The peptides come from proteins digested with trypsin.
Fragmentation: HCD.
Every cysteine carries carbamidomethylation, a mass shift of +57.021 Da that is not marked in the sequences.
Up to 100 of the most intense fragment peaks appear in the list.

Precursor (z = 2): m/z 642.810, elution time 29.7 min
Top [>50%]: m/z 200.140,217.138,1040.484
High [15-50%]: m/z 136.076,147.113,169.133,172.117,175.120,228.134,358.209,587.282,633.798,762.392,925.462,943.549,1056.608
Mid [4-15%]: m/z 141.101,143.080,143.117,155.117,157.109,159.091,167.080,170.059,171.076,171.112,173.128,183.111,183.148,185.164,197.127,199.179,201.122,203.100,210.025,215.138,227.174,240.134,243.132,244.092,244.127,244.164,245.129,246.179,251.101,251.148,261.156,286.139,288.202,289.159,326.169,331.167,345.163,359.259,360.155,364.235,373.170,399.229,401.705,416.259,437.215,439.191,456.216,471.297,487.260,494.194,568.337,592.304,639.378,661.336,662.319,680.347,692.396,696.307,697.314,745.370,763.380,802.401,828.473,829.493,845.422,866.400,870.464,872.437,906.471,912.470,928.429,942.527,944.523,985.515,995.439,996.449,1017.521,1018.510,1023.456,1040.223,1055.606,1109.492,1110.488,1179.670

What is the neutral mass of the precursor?
With 1.00728 as the proton mass, (m/z − 1.00728) × 2 = 1283.605 Da.

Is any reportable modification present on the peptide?
No.

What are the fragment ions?
y1 +R 175.12; y3 +LQ 416.26; y5 +NM 661.34; y6 +T 762.39; y7 +Y 925.46; y8 +D 1040.48; b2 +MI 245.13; b3 +D 360.16; b9 1110.49; y1-H2O 157.11; y3-NH3 399.23; y6-NH3 745.37; y8-NH3 1023.46; a2 217.14; precursor-H2O 2+ 633.80; imm Y 136.08

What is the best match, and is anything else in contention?
MIDYTNMLQR 99%